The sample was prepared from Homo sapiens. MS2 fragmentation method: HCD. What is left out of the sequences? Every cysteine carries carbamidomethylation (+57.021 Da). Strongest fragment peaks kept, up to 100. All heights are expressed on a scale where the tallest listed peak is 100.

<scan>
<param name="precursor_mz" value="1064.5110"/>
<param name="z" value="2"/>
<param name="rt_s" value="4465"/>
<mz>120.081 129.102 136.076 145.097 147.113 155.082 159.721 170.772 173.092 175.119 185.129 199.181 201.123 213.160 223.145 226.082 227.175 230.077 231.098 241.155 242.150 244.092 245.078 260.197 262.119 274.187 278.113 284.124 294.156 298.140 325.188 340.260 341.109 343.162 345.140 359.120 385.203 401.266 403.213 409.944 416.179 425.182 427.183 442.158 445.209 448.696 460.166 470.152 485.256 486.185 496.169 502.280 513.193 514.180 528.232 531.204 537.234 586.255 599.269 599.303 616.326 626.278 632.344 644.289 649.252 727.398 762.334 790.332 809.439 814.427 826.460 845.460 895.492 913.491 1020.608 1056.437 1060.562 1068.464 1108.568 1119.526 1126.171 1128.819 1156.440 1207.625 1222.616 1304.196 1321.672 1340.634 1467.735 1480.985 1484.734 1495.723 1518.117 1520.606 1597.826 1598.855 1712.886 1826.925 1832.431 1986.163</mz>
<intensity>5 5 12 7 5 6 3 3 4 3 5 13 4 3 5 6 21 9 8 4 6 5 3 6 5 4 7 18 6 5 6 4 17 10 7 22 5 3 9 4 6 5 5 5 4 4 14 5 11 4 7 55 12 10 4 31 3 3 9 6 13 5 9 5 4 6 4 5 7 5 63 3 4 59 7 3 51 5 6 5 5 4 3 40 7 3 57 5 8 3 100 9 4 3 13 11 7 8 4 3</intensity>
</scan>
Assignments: 274.19 = y2; 502.28 = y4; 616.33 = y5; 826.46 = y7; 913.49 = y8; 1060.56 = y9; 1207.63 = y10; 1321.67 = y11; 1484.73 = y12; 1597.83 = y13; 173.09 = b2; 416.18 = b4; 531.20 = b5; 644.29 = b6; 1068.46 = b9; 485.26 = y4-NH3; 809.44 = y7-NH3; 155.08 = b2-H2O; 284.12 = b3-H2O; 513.19 = b5-H2O; 514.18 = b5-NH3; 626.28 = b6-H2O; 790.33 = b7-NH3; 145.10 = a2; 226.08 = int. EN-H2O; 230.08 = int. ND; 231.10 = int. TE; 244.09 = int. EN; 262.12 = int. NF; 278.11 = int. YN; 325.19 = int. PLN; 341.11 = int. END-H2O; 343.16 = int. NDI; 345.14 = int. TEN; 359.12 = int. END; 385.20 = int. PMR; 425.18 = int. YNF; 460.17 = int. TEND; 120.08 = Imm-F; 136.08 = Imm-Y
Suggested sequence: ATENDIYNFFSPLNPMRV
ID confidence: 0.99
Molecular formula: C96H142N24O29S | Intensity explained: 69% | Protein's organism: Homo sapiens | Order not fixed by the main ion series: A1-T2, E3-N4, P12-L13, P15-M16, R17-V18